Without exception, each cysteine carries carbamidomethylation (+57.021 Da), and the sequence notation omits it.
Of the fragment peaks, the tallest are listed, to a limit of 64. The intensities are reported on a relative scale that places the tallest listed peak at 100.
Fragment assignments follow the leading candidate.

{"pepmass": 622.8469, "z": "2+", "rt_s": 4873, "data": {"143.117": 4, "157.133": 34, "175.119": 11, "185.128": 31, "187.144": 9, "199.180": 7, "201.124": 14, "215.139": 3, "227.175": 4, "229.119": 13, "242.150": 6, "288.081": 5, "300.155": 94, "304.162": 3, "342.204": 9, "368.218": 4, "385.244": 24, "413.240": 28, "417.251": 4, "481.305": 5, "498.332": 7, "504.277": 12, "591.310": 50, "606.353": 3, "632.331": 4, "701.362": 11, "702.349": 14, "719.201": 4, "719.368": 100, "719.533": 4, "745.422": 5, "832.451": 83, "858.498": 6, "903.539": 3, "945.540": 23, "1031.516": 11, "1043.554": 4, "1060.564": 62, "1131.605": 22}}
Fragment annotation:
| m/z | ion |
|---|---|
| 157.133 | a2 |
| 175.119 | y1 |
| 185.128 | b2 |
| 199.180 | internal-LL-CO |
| 201.124 | internal-SL |
| 227.175 | internal-LL |
| 229.119 | internal-DL |
| 242.150 | internal-LQ |
| 300.155 | b3 |
| 304.162 | y2 |
| 342.204 | internal-DLL |
| 385.244 | a4 |
| 413.240 | b4 |
| 504.277 | y4 |
| 591.310 | y5 |
| 701.362 | y6-H2O |
| 702.349 | y6-NH3 |
| 719.368 | y6 |
| 832.451 | y7 |
| 945.540 | y8 |
| 1060.564 | y9 |
| 1131.605 | y10 |
First choice: LADLLQSSLER
Chance of being right: 99%
Modifications: none; Molecular formula: C53H93N15O19; Monoisotopic mass: 1243.6772 Da; Error: +1.6 ppm; Explained intensity: 88%; Backbone bonds with an ion: 9 of 10; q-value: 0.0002; Protein match: E1 ubiquitin-activating enzyme (RvY_12784-1, A0A1D1VR35); Measured neutral mass: 1243.679 Da; Order taken from the database: S8-L9

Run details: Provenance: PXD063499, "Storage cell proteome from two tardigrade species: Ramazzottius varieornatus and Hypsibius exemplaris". The study covers Ramazzottius varieornatus and Hypsibius exemplaris. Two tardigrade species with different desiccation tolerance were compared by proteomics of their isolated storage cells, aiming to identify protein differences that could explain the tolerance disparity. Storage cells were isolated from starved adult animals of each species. The sample: material: storage cells; treatment: starved 48 h. Cleaved with trypsin. Fragmentation was carried out by HCD, with Orbitrap Exploris 480 as the instrument.